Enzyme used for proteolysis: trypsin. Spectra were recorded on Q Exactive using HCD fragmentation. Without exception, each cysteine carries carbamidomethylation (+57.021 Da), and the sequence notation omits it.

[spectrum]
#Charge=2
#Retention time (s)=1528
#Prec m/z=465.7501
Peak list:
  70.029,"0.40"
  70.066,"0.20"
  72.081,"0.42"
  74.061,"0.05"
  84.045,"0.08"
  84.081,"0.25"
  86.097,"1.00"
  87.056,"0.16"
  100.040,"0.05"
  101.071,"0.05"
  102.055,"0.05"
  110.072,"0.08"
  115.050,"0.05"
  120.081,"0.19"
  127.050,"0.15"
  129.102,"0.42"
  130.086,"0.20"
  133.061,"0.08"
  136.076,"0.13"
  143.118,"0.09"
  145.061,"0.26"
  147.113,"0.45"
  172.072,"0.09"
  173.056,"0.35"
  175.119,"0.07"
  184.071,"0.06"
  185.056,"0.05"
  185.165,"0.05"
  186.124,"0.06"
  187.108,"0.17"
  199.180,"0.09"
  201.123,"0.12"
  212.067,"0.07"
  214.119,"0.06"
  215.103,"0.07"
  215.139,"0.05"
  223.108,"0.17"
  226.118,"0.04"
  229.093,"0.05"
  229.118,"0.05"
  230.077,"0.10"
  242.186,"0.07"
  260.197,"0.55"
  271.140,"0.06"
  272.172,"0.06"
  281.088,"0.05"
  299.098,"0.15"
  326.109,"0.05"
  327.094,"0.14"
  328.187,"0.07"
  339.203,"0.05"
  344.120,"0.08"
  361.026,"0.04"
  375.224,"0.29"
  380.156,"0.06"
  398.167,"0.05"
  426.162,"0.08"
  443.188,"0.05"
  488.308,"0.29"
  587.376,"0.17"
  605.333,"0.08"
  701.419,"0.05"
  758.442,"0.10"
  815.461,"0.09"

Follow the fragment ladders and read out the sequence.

The precursor at m/z 465.7501 with charge 2+ has a neutral mass of 929.486 Da.

Series: y; read from: C-terminus; start: water plus a proton (19.018):
y1 147.113: +128.095 = K
y2 260.197: +113.084 = L/I
y3 375.224: +115.027 = D
y4 488.308: +113.084 = L/I
y5 587.376: +99.068 = V
y6 701.419: +114.043 = N
y7 758.442: +57.023 = G
y8 815.461: +57.019 = G
Step from the last y ion to MH+: 115.03 = D

The b-ion series, read from the N-terminus, with a start of 1.007 (one proton):
b2 173.056: +172.049 = tentatively D + G, order unknown
b3 230.077: +57.021 = G
b4 344.120: +114.043 = N
b5 443.188: +99.068 = V

Record: peptide DGGNVIDLK, matched; mass 929.482 Da, calculated. These steps cannot tell L from I.

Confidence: very high
Fragment matches: 147.113 [y1 +K], 260.197 [y2 +L], 375.224 [y3 +D], 488.308 [y4 +I], 587.376 [y5 +V], 701.419 [y6 +N], 758.442 [y7 +G], 815.461 [y8 +G], 173.056 [b2 +DG], 230.077 [b3 +G], 344.120 [b4 +N], 443.188 [b5 +V], 129.102 [y1-H2O], 130.086 [y1-NH3], 242.186 [y2-H2O], 212.067 [b3-H2O], 326.109 [b4-H2O], 327.094 [b4-NH3], 426.162 [b5-NH3], 145.061 [a2], 115.050 [int. GG], 172.072 [int. GN], 186.124 [int. NV-CO], 201.123 [int. ID-CO], 214.119 [int. NV], 229.093 [int. GGN], 229.118 [int. ID], 271.140 [int. GNV], 328.187 [int. VID], 72.081 [V immonium], 84.081 [K-NH3 immonium], 86.097 [L/I immonium], 87.056 [N immonium]